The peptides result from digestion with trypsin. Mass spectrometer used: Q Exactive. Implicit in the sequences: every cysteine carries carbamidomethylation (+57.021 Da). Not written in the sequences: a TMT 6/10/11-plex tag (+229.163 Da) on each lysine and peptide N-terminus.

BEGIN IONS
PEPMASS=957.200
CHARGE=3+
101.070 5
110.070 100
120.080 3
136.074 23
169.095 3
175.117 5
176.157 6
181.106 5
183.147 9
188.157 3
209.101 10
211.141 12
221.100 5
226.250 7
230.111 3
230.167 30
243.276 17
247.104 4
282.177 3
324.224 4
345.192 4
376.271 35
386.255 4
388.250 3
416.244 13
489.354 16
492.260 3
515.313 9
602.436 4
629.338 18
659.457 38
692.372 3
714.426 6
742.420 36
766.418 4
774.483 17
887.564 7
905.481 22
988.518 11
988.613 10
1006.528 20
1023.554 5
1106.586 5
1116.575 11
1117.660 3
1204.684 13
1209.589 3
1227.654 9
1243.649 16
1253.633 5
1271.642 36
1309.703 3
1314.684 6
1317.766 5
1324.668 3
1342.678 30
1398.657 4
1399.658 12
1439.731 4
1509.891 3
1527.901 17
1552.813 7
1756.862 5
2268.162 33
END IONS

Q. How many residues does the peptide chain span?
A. Residue count: 22.

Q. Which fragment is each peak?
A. 376.27: y1, 489.35: y2, 602.44: y3, 659.46: y4, 774.48: y5, 887.56: y6, 988.61: y7, 1117.66: y8, 1204.68: y9, 1317.77: y10, 1527.90: y12, 386.26: b2, 629.34: b4, 742.42: b5, 905.48: b6, 1006.53: b7, 1271.64: b9, 1342.68: b10, 1439.73: b11, 1552.81: b12, 2268.16: b19, 1509.89: y12-H2O, 988.52: b7-H2O, 1116.58: b8-H2O, 1253.63: b9-H2O, 1324.67: b10-H2O, 714.43: a5, 1243.65: a9, 1314.68: a10, 169.10: internal AP, 181.11: internal HA-CO, 183.15: internal PL-CO, 209.10: internal HA, 211.14: internal PL, 230.11: internal TQ, 282.18: internal APL, 324.22: internal PLL, 101.07: Imm-Q, 110.07: Imm-H, 136.07: Imm-Y, 230.17: whole tag

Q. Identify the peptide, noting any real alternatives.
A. GVENIYTQHAPLLSETIDGLIK
Conf.: 99%